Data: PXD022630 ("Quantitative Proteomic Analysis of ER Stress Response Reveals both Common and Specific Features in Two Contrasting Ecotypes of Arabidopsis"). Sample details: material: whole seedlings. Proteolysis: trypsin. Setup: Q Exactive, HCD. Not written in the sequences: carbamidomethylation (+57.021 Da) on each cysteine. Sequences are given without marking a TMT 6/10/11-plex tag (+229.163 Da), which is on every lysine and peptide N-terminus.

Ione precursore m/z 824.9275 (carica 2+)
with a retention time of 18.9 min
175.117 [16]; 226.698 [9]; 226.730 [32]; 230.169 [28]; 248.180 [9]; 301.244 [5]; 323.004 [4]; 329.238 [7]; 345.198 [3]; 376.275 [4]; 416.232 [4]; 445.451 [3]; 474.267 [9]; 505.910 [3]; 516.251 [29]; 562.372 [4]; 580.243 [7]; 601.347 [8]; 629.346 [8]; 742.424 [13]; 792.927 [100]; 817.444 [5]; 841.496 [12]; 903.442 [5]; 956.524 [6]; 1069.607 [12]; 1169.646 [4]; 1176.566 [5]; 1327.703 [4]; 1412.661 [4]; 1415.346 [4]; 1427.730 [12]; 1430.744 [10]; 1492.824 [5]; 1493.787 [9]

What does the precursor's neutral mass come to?
Evaluating 2 × (m/z − 1.00728) gives 1647.840 Da.

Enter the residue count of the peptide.
15 amino acid residues.

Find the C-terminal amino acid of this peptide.
R, that is, arginine.

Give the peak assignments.
175.117 y1, 230.169 cleaved tag, 416.232 b2, 516.251 y6-CH4SO, 580.243 y6, 601.347 a5, 629.346 b5, 742.424 b6, 792.927 p-CH4SO++, 841.496 b7, 1069.607 b9, 1327.703 b13

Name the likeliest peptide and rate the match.
1. GEGGVLVIDGGGSM[Oxidation]R [99%]

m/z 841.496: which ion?
m/z: 841.496 | Ion: b7 | Description: the first 7 residues (GEGGVLV), charge 1+

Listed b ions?
b2, b5, b6, b7, b9 and b13.